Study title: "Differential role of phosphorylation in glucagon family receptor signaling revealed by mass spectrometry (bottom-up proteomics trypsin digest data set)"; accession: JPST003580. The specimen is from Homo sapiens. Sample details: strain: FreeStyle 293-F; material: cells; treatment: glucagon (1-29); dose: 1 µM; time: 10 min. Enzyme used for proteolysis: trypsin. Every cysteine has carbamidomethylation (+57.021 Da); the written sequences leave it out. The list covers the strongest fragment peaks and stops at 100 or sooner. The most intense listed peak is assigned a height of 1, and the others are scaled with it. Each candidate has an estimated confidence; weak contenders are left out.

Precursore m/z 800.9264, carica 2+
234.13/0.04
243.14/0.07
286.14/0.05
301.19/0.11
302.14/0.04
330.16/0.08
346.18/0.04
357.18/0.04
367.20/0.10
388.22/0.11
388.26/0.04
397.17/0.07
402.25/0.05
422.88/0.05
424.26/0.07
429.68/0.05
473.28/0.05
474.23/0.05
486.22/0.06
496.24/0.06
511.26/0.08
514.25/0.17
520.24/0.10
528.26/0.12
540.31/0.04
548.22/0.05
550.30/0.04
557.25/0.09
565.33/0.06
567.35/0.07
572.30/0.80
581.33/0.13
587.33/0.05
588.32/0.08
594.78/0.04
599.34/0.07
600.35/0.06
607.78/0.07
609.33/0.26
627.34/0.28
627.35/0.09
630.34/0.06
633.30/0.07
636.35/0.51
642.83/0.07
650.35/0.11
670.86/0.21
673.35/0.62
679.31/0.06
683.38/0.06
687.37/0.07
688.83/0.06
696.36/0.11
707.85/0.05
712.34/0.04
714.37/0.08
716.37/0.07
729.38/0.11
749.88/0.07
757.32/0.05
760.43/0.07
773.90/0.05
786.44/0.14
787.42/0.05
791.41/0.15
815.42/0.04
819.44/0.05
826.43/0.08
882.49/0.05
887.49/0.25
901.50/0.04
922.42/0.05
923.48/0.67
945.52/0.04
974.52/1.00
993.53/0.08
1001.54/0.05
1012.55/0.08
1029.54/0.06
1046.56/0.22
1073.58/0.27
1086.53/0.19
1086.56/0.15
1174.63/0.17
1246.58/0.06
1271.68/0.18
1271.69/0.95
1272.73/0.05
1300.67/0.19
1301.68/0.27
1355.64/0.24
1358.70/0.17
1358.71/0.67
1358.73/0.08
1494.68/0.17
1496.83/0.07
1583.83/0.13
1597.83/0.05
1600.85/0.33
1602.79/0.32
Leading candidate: LESPTVSTLTPSSPGK [confident]
PTMs: none | Source protein: Pyrroline-5-carboxylate reductase 2 (PYCR2, Q96C36) | Taxon: Homo sapiens | Precursor neutral mass: 1599.838 Da | Residues the ladder does not order: L1-E2, P11-S12, P14-K16
Peak annotations: y3 301.19, y4 388.22, y6 572.30, y7 673.35, y8 786.44, y9 887.49, y10 974.52, y11 1073.58, y12 1174.63, y13 1271.69, y13(2+) 636.35, y14 1358.71, b2 243.14, b3 330.16, b6 627.34, b7 714.37, b8 815.42, b10 1029.54, b13 1300.67, y14-H2O(2+) 670.86, b6-H2O 609.33, b7-H2O 696.36, a6 599.34, a8 787.42, prec 1600.85, internal SPT 286.14, b13+i 1301.68